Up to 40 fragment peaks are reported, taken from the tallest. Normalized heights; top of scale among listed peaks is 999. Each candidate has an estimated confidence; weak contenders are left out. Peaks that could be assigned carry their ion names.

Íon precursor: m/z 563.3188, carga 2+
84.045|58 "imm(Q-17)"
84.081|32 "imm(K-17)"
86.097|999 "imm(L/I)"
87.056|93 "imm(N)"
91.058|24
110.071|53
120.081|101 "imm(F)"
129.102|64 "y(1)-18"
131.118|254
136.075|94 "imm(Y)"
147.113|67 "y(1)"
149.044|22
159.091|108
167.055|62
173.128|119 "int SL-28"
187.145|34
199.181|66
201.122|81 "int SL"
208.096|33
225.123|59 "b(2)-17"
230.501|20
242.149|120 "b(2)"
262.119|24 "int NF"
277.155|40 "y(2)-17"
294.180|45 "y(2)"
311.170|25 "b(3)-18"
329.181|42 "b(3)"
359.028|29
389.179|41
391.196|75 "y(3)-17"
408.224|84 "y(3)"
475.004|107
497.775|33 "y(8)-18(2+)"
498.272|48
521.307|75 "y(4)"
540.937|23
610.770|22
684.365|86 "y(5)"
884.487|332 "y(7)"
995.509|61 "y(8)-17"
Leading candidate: LQSLYLNFK
ID confidence: very high, 99%
Lower-ranked matches: none
Chemical formula: C54H84N12O14; Theoretical neutral mass: 1124.6230 Da; Cleavages seen: 7 of 8; Neutral mass: 1124.623 Da; Order not shown by the fragments: L1-Q2

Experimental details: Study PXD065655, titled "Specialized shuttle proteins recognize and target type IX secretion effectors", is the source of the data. The material is from Flavobacterium johnsoniae. The protein sample was treated with trypsin for digestion. Instrument: Q Exactive Plus. Charge deconvolution was applied to those fragments whose charge was readable.